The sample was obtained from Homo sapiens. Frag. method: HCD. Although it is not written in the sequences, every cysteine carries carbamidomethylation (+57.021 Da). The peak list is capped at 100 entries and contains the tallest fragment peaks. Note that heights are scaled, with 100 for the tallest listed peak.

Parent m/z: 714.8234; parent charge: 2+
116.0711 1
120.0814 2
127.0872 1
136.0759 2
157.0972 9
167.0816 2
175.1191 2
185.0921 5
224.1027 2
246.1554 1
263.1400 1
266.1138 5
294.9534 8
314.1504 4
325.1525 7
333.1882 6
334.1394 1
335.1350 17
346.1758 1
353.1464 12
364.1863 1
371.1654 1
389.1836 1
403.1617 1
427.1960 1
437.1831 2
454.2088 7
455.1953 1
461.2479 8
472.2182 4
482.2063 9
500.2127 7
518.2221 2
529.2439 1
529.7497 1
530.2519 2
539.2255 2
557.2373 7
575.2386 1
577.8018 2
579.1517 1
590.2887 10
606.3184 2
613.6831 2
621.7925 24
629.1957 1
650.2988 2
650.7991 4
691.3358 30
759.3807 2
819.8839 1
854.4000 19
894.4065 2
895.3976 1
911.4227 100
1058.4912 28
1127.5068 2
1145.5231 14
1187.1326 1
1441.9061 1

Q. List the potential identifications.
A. EGPSFGYTEQSAR, 0.99

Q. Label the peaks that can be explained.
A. [(175.12, "y1"), (246.16, "y2"), (333.19, "y3"), (461.25, "y4"), (590.29, "y5"), (691.34, "y6"), (346.18, "y6^2+"), (854.40, "y7"), (911.42, "y8"), (1058.49, "y9"), (529.75, "y9^2+"), (1145.52, "y10"), (621.79, "y11^2+"), (650.30, "y12^2+"), (518.22, "b5"), (1127.51, "y10-H2O"), (266.11, "b3-H2O"), (353.15, "b4-H2O"), (500.21, "b5-H2O"), (557.24, "b6-H2O"), (157.10, "internal PS-CO"), (167.08, "internal PS-H2O"), (185.09, "internal PS"), (389.18, "internal GPSF"), (455.20, "internal SFGY"), (120.08, "imm F"), (136.08, "imm Y"), (530.25, "y9^2+ M+1")]

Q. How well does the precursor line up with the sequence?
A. m/z (calc) = 714.8231; error = +0.4 ppm.